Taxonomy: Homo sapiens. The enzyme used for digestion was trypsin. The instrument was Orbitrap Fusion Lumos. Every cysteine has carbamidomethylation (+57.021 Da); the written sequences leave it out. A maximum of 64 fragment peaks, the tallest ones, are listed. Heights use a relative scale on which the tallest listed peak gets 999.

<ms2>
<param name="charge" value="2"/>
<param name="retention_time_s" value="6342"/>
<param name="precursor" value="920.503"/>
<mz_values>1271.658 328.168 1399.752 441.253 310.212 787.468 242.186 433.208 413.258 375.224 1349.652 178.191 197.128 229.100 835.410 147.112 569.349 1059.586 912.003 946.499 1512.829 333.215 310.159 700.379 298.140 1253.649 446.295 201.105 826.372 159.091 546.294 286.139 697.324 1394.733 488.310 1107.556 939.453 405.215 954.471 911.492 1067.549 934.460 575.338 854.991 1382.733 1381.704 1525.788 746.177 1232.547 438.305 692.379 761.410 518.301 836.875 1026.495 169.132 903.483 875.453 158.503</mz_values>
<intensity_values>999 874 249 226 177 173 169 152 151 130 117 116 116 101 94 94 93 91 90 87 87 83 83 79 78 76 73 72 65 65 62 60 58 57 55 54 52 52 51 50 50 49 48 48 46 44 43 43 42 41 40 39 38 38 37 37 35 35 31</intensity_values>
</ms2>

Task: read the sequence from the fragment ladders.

Charge 2+ and m/z 920.503 put the neutral mass of the precursor at 1838.991 Da.

y series, C-terminal end first, starting from the mass of water plus a proton (19.018):
y1 147.112: +128.094 = K
y3 333.215: +186.103 = possibly S + V
y4 446.295: +113.080 = L/I
y5 575.338: +129.043 = E
y6 761.410: +186.072 = W
y7 875.453: +114.043 = N
y8 946.499: +71.046 = A
y9 1059.586: +113.087 = L/I
y11 1271.658: +212.072 = possibly D + P
y12 1399.752: +128.094 = K
y13 1512.829: +113.077 = L/I
Step from the final y ion to the whole peptide (MH+): 327.17 = a stretch of undetermined residues

Reading the b ions from the N-terminus, with a proton (1.007) as the start:
b2 229.100: +228.093 = possibly D + L/I, or E + V, or M + P, or N + N
b3 328.168: +99.068 = V
b4 441.253: +113.085 = L/I
b5 569.349: +128.096 = K
b 1394.733: +825.384 = a stretch of undetermined residues

The steps fix [228.093]VLK[212.072]LANWEL[186.103]K, where a mass stands for residues that they leave open. I and L are not distinguished.

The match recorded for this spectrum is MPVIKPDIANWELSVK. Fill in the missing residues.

MP accounts for the 228.093 gap (calc. 228.093).
PD accounts for the 212.072 gap (calc. 212.080).
SV accounts for the 186.103 gap (calc. 186.100).
Total: 1838.996 Da calculated, 1838.991 Da from the precursor.

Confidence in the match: almost certain, 99%
Assignments: 147.112 y1, 159.091 immonium W, 169.132 internal PV-CO, 197.128 internal PV, 201.105 a2, 229.100 b2, 242.186 internal IK, 310.159 b3-H2O, 310.212 internal PVI, 328.168 b3, 333.215 y3, 413.258 a4, 438.305 internal PVIK, 441.253 b4, 446.295 y4, 569.349 b5, 575.338 y5, 697.324 internal PDIANW, 700.379 y12^2+, 761.410 y6, 854.991 y15^2+, 875.453 y7, 911.492 p-H2O^2+, 912.003 p-NH3^2+, 946.499 y8, 1059.586 y9, 1253.649 y11-H2O, 1271.658 y11, 1382.733 y12-NH3, 1394.733 b12, 1399.752 y12, 1512.829 y13